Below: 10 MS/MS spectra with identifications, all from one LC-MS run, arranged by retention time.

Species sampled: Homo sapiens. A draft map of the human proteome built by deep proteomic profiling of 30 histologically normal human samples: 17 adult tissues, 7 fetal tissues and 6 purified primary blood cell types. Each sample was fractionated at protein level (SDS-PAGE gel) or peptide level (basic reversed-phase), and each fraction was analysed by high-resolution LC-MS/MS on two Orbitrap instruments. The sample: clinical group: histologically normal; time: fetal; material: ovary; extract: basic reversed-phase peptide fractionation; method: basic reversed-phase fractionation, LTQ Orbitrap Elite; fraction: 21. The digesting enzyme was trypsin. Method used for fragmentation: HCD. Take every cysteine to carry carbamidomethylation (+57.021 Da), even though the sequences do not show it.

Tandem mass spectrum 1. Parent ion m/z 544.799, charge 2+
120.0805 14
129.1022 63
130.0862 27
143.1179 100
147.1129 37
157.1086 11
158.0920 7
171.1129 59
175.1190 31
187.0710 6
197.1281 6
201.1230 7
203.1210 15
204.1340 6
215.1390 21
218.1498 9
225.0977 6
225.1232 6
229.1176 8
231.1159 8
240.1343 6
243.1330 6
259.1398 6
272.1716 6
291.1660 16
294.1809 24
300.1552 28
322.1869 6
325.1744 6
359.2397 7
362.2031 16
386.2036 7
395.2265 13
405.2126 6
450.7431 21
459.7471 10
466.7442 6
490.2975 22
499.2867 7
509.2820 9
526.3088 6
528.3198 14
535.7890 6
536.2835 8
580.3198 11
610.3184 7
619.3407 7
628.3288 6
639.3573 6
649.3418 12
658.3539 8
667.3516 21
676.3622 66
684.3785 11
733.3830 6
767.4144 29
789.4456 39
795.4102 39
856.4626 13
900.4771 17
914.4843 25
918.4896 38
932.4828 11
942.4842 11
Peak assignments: 129.10 [y1-18], 130.09 [y1-17], 143.12 [a2], 147.11 [y1], 171.11 [b2], 187.07 [internal-GE], 201.12 [internal-VE-28], 204.13 [y2], 215.14 [internal-EL-28], 225.12 [internal-EL-18], 229.12 [internal-VE], 243.13 [internal-EL], 291.17 [y3], 300.16 [b3], 362.20 [y4], 386.20 [internal-GEKA], 395.23 [y8^2], 450.74 [y9-18^2], 459.75 [y9^2], 490.30 [y5], 509.28 [y10^2], 536.28 [parent-17^2], 619.34 [y6], 658.35 [y7-18], 676.36 [y7], 789.45 [y8], 900.48 [y9-18], 918.49 [y9], 942.48 [b10]
Proposed sequence: AVELGEKASGK
P(correct): 99%

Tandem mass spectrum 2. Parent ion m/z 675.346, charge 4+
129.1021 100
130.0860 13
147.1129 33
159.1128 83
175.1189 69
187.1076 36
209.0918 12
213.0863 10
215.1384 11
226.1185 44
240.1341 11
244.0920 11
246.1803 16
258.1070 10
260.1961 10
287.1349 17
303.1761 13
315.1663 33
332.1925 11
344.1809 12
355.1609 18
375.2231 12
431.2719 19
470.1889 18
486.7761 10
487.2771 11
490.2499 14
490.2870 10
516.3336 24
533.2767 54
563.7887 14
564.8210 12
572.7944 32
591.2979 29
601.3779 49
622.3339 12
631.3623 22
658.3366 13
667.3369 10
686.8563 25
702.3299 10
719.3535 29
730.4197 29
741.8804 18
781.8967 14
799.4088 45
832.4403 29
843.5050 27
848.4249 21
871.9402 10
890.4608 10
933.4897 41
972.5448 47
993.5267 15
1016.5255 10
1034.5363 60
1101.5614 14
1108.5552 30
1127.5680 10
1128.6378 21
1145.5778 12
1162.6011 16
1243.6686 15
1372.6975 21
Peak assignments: 175.12 [y1], 303.18 [y2], 355.16 [internal-PQE], 431.27 [y3], 470.19 [internal-PQED], 486.78 [y8^2], 487.28 [y8^2 iso1], 533.28 [y14^3], 564.82 [y10^2], 591.30 [b11-17^2], 601.38 [y5], 622.33 [y11^2], 686.86 [y12^2], 719.35 [b13-18^2], 730.42 [y6], 741.88 [y13-18^2], 799.41 [y14^2], 843.51 [y7], 972.54 [y8], 1101.56 [b10], 1128.64 [y10], 1243.67 [y11], 1372.70 [y12]
Proposed sequence: KIKNENTEGSPQEDGVELEGLKQR
P(correct): 90%

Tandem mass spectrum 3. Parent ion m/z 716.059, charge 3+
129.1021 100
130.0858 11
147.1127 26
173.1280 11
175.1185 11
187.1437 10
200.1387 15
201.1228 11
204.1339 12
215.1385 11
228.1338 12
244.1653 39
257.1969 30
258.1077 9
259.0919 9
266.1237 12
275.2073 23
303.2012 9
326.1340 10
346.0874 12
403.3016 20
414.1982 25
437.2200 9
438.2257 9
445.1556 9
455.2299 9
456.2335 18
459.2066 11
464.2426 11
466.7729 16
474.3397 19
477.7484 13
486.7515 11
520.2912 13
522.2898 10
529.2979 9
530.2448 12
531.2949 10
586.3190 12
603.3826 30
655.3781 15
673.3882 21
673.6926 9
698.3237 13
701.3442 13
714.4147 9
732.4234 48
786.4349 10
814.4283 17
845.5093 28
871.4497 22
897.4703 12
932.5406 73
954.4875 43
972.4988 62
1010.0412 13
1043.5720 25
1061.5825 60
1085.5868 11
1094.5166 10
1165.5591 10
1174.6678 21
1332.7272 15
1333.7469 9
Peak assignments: 129.10 [b2^2], 130.09 [y1-17], 147.11 [y1], 173.13 [internal-SL-28], 187.14 [internal-TI-28], 200.14 [internal-AK], 201.12 [internal-SL], 215.14 [internal-TI], 257.20 [b2], 259.09 [internal-EE], 275.21 [y2], 346.09 [internal-DDD], 403.30 [y3], 445.16 [internal-VDDD], 459.21 [internal-ESLE], 466.77 [y8^2], 474.34 [y4], 477.75 [b9-18^2], 486.75 [b9^2], 522.29 [y9-18^2], 531.29 [y9^2], 586.32 [b5], 603.38 [y5], 701.34 [b6], 714.41 [y6-18], 732.42 [y6], 786.43 [a7], 814.43 [b7], 845.51 [y7], 871.45 [b8], 932.54 [y8], 954.49 [b9-18], 972.50 [b9], 1043.57 [y9-18], 1061.58 [y9], 1085.59 [b10], 1174.67 [y10], 1332.73 [y12]
Proposed sequence: KKVDDDLGTIESLEEAKKK
P(correct): 99%

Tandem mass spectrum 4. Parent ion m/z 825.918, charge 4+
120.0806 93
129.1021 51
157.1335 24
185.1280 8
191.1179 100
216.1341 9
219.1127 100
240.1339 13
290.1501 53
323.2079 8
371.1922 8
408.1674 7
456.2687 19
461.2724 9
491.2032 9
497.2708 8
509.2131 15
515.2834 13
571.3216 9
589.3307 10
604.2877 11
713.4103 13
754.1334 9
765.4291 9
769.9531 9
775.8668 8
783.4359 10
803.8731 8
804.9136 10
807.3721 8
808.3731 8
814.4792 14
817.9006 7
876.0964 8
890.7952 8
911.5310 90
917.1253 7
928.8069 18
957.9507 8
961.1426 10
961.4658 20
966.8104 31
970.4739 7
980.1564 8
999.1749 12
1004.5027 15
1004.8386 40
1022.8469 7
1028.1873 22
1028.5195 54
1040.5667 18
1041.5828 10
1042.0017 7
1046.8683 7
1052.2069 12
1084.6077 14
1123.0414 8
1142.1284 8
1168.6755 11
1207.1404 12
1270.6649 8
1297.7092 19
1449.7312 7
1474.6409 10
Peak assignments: 120.08 [Imm-F], 129.10 [y1-18], 157.13 [internal-AL-28], 185.13 [internal-AL], 191.12 [a2], 219.11 [b2], 290.15 [b3], 323.21 [internal-PPK], 371.19 [internal-AALD], 456.27 [y8^2], 461.27 [y4], 515.28 [internal-KEKE], 571.32 [y5-18], 589.33 [y5], 713.41 [y12^2], 769.95 [y13^2], 814.48 [y7], 911.53 [y8], 966.81 [y24^3], 1004.50 [y25^3], 1004.84 [y25^3 iso1], 1028.19 [y26^3], 1028.52 [y26^3 iso1], 1040.57 [y9], 1168.68 [y10], 1270.66 [y21^2], 1297.71 [y11], 1449.73 [y24^2]
Proposed sequence: FAALDNEEEDKEEEIIKEKEPPKQGKEK
P(correct): 90%

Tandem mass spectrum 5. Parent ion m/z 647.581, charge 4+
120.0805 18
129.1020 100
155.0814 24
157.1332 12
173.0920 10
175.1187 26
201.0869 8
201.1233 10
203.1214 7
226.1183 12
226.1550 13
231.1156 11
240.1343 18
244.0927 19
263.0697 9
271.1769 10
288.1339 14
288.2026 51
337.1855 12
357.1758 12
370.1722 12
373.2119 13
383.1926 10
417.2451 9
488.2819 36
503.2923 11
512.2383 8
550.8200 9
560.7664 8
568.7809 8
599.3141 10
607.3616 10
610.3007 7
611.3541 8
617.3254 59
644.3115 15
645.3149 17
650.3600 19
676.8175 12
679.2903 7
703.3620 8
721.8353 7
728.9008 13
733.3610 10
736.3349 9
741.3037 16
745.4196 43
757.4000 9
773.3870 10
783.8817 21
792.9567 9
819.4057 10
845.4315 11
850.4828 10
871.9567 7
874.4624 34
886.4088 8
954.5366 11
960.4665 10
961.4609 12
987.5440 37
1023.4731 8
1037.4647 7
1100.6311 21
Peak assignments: 173.09 [internal-EA-28], 175.12 [y1], 201.09 [internal-EA], 244.09 [internal-EN], 271.18 [b2], 288.20 [y2], 357.18 [internal-DQI], 373.21 [y6^2], 383.19 [b3-17], 417.25 [y3], 488.28 [y4], 550.82 [y9^2], 599.31 [y5-18], 607.36 [y10^2], 617.33 [y5], 679.29 [b11-17^2], 728.90 [y12^2], 741.30 [b6-17], 745.42 [y6], 792.96 [y13^2], 874.46 [y7], 987.54 [y8], 1100.63 [y9]
Proposed sequence: (+43.01)-KVENEDMNKDQILLEKEAELR
P(correct): 99%

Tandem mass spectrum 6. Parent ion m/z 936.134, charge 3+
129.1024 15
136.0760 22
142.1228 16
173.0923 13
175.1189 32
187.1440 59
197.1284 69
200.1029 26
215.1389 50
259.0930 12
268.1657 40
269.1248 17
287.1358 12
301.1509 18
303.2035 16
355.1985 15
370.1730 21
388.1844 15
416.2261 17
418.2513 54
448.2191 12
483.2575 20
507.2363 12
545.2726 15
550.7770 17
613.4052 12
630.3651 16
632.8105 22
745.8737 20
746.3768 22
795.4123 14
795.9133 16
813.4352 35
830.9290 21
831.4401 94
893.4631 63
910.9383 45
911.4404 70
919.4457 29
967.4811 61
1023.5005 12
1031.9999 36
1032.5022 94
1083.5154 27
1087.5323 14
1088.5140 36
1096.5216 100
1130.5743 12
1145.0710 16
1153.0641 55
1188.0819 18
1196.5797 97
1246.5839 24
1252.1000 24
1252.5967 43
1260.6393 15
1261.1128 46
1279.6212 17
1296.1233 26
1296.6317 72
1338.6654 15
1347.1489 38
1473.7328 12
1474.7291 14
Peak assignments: 136.08 [Imm-Y], 173.09 [internal-TA], 175.12 [y1], 187.14 [a2], 197.13 [b2-18], 200.10 [internal-AQ], 215.14 [b2], 259.09 [internal-EE], 268.17 [b3-18], 269.12 [internal-AQS-18], 287.14 [internal-AQS], 301.15 [internal-TAQ], 388.18 [internal-TAQS], 416.23 [y7^2], 418.25 [y3], 448.22 [internal-NLYG], 483.26 [b5-18], 550.78 [y10^2], 745.87 [y13^2], 746.38 [y13^2 iso1], 795.41 [y14^2], 795.91 [y14^2 iso1], 813.44 [y7-18], 830.93 [y15^2], 831.44 [y7], 910.94 [y16^2], 911.44 [y16^2 iso1], 967.48 [y17^2], 1032.00 [y18^2], 1032.50 [y18^2 iso1], 1083.52 [y10-17], 1096.52 [y19^2], 1153.06 [y20^2], 1196.58 [y21^2], 1246.58 [y11-17], 1252.10 [y22-17^2], 1252.60 [y22-17^2 iso1], 1296.12 [y23^2], 1296.63 [y23^2 iso1]
Proposed sequence: ITAQSIEELCAVNLYGPDAQVDRSR via the M+1 peak
P(correct): 90%

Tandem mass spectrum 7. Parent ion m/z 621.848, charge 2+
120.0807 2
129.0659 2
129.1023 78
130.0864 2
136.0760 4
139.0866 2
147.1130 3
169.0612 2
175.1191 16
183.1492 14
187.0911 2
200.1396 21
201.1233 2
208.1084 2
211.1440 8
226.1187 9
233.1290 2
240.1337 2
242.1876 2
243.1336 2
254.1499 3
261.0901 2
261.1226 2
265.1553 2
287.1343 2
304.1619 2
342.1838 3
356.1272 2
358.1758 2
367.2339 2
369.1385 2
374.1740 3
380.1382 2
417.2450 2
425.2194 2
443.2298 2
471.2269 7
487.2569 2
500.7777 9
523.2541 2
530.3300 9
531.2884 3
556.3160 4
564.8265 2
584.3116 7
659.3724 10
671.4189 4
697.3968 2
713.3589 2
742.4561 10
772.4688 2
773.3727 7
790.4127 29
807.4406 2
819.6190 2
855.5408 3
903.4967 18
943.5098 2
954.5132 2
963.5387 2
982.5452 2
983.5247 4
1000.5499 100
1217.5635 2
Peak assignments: 175.12 [y1], 183.15 [internal-PL-28], 211.14 [internal-PL], 226.12 [b2-17], 243.13 [internal-EL], 261.09 [internal-ME], 287.13 [y2-17], 304.16 [y2], 342.18 [internal-PLM], 374.17 [internal-LME], 417.25 [y3], 471.23 [internal-PLME], 487.26 [internal-LMEL], 500.78 [y8^2], 530.33 [y4], 556.32 [y9-17^2], 564.83 [y9^2], 584.31 [internal-PLMEL], 659.37 [y5], 697.40 [internal-PLMELI], 713.36 [b6], 790.41 [y6], 903.50 [y7], 982.55 [y8-18], 983.52 [y8-17], 1000.55 [y8]
Proposed sequence: (+43.01)-AKPLMELIER
P(correct): 99%

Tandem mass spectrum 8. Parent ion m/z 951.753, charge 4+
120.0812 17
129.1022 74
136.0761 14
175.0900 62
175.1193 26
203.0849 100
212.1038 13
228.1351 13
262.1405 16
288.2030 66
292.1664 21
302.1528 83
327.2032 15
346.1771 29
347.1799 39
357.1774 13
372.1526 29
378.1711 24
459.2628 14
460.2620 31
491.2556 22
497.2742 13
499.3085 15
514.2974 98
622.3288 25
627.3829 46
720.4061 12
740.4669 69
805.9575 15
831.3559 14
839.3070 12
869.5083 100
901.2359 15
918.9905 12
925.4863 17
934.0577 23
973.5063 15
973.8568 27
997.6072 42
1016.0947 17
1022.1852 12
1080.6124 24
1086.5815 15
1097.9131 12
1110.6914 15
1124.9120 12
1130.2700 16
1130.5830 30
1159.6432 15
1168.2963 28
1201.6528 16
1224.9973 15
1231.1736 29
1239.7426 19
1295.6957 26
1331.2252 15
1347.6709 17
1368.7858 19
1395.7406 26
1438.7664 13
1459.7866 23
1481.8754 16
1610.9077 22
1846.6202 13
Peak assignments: 136.08 [Imm-Y], 175.09 [a2], 175.12 [y1], 203.08 [b2], 228.14 [internal-LN], 288.20 [y2], 292.17 [internal-YK], 302.15 [b3], 327.20 [internal-VLN], 357.18 [internal-LNE], 372.15 [internal-NEQ], 497.27 [y4-17], 499.31 [y8^2], 514.30 [y4], 627.38 [y5], 720.41 [y17^3], 740.47 [y6], 805.96 [y13^2], 869.51 [y7], 934.06 [y15^2], 973.51 [y25^3], 997.61 [y8], 1110.69 [y9], 1130.27 [y29^3], 1231.17 [y21^2], 1239.74 [y10], 1295.70 [y22^2], 1331.23 [y23^2], 1368.79 [y11], 1395.74 [y24^2], 1459.79 [y25^2], 1481.88 [y12], 1610.91 [y13]
Proposed sequence: MAVLNEQVKEAEGSSAEYKKEIEELKELLPEIR via the M+1 peak
P(correct): 90%

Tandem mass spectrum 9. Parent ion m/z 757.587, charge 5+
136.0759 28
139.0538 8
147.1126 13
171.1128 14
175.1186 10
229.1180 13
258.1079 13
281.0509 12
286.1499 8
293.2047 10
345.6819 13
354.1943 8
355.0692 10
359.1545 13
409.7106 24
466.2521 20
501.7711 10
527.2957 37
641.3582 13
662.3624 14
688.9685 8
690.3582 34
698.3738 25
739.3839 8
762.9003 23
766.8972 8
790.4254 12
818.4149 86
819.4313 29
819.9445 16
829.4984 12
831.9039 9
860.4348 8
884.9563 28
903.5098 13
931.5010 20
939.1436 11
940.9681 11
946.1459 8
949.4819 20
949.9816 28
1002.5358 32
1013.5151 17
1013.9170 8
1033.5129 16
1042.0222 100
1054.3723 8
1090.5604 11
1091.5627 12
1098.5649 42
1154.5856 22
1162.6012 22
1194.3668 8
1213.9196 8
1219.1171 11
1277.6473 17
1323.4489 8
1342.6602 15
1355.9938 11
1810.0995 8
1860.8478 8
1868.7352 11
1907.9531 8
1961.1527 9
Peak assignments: 136.08 [Imm-Y], 171.11 [internal-AV], 175.12 [y1], 229.12 [internal-VE], 258.11 [internal-EQ], 286.15 [y2-17], 345.68 [b6^2], 359.15 [internal-TEQ], 409.71 [b7^2], 466.25 [b8^2], 501.77 [b9^2], 527.30 [b5], 641.36 [y10^2], 662.36 [a6], 690.36 [b6], 698.37 [y11^2], 762.90 [y12^2], 790.43 [a7], 818.41 [b7], 819.43 [y13^2], 829.50 [y6], 884.96 [y14^2], 903.51 [a8], 931.50 [b8], 940.97 [y15-17^2], 949.48 [y15^2], 949.98 [y15^2 iso1], 1002.54 [b9], 1013.52 [y16^2], 1033.51 [y17-17^2], 1042.02 [y17^2], 1098.56 [y18^2], 1162.60 [y19^2], 1277.65 [y21^2]
Proposed sequence: RLEAGYQIAVETEQIGQEMLENLSHDREKIQR
P(correct): 99%

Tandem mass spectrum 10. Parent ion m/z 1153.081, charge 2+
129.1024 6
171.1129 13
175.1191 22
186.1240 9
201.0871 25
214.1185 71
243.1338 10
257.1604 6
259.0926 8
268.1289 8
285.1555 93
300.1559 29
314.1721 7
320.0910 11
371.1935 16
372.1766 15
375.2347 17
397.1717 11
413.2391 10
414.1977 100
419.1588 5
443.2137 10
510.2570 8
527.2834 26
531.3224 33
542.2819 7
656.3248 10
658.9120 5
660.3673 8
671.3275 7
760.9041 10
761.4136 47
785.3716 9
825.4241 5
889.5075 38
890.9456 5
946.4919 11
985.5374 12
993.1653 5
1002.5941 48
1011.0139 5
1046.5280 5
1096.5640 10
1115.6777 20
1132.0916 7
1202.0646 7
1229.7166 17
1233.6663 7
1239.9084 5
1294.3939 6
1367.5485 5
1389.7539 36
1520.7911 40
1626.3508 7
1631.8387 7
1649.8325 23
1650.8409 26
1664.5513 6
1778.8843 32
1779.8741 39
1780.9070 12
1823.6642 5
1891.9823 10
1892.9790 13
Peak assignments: 171.11 [internal-VA], 175.12 [y1], 186.12 [a2], 201.09 [internal-AE], 214.12 [b2], 243.13 [internal-EI], 257.16 [a3], 259.09 [internal-EE], 285.16 [b3], 300.16 [internal-VAE], 314.17 [internal-AEI], 372.18 [internal-EIE], 375.23 [y3], 413.24 [internal-VAEI], 414.20 [b4], 443.21 [internal-AEIE], 527.28 [b5], 531.32 [y5], 656.32 [b6], 660.37 [y6], 760.90 [y13^2], 761.41 [y7], 785.37 [b7], 825.42 [y14^2], 889.51 [y8], 946.49 [y16^2], 1002.59 [y9], 1011.01 [y17^2], 1046.53 [y18^2], 1115.68 [y10], 1229.72 [y11], 1389.75 [y12], 1520.79 [y13], 1631.84 [y14-18], 1649.83 [y14], 1650.84 [y14 iso1], 1778.88 [y15], 1779.87 [y15 iso1], 1891.98 [y16], 1892.98 [y16 iso1]
Proposed sequence: (+43.01)-AVAEIEEMCNILKTEGVTVR
P(correct): 99%